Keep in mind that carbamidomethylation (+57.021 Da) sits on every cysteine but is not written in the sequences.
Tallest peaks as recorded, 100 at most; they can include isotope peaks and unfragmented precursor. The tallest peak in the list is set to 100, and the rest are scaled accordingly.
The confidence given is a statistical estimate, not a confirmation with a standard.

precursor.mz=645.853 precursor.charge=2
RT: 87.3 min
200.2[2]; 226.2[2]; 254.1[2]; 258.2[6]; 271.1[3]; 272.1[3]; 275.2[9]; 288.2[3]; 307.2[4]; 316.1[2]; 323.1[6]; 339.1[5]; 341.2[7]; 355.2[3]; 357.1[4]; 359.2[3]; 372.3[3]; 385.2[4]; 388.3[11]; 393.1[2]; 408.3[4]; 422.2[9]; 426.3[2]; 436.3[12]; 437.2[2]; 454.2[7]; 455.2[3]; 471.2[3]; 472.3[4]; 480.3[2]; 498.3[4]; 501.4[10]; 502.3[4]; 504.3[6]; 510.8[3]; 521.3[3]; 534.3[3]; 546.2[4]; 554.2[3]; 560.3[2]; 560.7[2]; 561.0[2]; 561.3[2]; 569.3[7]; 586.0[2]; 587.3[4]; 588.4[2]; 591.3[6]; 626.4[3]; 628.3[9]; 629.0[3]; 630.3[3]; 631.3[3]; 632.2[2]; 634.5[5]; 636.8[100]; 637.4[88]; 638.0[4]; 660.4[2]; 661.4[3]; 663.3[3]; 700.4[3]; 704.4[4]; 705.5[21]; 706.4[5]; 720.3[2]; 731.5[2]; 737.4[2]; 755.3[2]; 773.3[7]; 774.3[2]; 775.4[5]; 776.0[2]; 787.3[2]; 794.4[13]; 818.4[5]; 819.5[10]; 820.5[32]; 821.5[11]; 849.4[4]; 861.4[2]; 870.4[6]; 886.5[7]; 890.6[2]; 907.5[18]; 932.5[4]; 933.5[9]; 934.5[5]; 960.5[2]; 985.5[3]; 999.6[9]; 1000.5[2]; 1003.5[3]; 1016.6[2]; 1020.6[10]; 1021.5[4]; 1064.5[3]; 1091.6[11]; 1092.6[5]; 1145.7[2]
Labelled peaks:
ion	m/z
parent-H2O++	636.8
y7	820.5
y6	705.5
y7 isotope	821.5
y10	1091.6
y3	388.3
y4	501.4
y9	1020.6
b10-NH3	999.6
y8	933.5
y2	275.2
b6-NH3	569.3
b9-NH3	886.5
b4-NH3	341.2
b5-NH3	454.2
y2-NH3	258.2
y10 isotope	1092.6
y8 isotope	934.5
y6 isotope	706.4
y4 isotope	502.3
y9 isotope	1021.5
b3	271.1
b7-NH3	626.4
b5	471.2
b10-NH3 isotope	1000.5
b2	200.2
b3-NH3	254.1
b10	1016.6
Shortlist:
1. QAASLDGFLIQK 99%
Calculated mass: 1289.6980 Da; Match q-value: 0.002; Protein's organism: Prymnesium parvum; Neutral mass: 1289.691 Da

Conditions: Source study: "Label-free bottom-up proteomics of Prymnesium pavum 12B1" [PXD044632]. The biological source of the sample is Prymnesium parvum. Experimental condition: strain: 12B1; material: lyophilized cell pellet; extract: tryptic peptides (urea/SDS lysate). Protein digestion was performed with trypsin. Mass spectrometer Orbitrap Fusion, fragmentation CID. Fragments were measured at unit resolution, so match them within 0.5 m/z.